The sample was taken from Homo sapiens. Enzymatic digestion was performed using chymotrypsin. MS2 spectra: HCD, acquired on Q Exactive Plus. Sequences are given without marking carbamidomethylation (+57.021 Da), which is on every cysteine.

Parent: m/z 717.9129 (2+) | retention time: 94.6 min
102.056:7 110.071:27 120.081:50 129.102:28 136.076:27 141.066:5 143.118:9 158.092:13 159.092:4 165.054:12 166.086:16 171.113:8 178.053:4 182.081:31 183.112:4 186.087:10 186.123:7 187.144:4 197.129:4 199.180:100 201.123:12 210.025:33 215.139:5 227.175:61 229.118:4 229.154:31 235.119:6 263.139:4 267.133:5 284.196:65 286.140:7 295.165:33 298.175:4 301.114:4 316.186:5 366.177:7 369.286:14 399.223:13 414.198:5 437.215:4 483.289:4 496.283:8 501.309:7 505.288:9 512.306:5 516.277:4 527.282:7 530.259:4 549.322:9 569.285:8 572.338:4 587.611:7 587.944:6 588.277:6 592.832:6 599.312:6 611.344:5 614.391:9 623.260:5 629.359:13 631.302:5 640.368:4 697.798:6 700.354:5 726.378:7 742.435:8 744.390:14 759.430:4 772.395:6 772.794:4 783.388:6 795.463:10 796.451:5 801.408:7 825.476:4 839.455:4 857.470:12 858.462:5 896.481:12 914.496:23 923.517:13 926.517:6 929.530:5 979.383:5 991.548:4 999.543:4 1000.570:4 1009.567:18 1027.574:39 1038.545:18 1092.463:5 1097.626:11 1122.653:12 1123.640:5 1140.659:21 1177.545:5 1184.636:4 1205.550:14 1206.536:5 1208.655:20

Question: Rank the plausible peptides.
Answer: {"ILGLDGAGKTTILY": "99%"}

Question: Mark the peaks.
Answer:
- a(2), 199.180
- b(3), 284.196
- b(2), 227.175
- b(11), 1027.574
- y(2), 295.165
- y(1), 182.081
- immonium Y, 136.076
- b(12), 1140.659
- y(12), 1208.655
- y(10), 1038.545
- b(11)-H2O, 1009.567
- LGLD internal, 399.223
- y(9), 923.517
- b(12)-H2O, 1122.653
- LD-CO internal, 201.123
- GAG internal, 186.087
- y(7), 795.463
- b(11)-H2O++, 505.288
- LG-CO internal, 143.118
- LG internal, 171.113
- GK internal, 186.123
- GLD internal, 286.140
- b(5), 512.306
- b(12)-NH3, 1123.640
- TI internal, 215.139
- TTI internal, 316.186
- TTI-H2O internal, 298.175
- b(9), 825.476
- LD internal, 229.118
- DGAG internal, 301.114
- TI-H2O internal, 197.129
- b(7), 640.368
- TI-CO internal, 187.144

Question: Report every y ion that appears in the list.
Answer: y1, y2, y7, y9, y10 and y12.

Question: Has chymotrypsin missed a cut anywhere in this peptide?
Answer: 3 found, after L2, L4 and L13.

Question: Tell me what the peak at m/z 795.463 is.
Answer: Peak at m/z 795.463, assigned y(7): the last 7 residues (GKTTILY), charge 1+.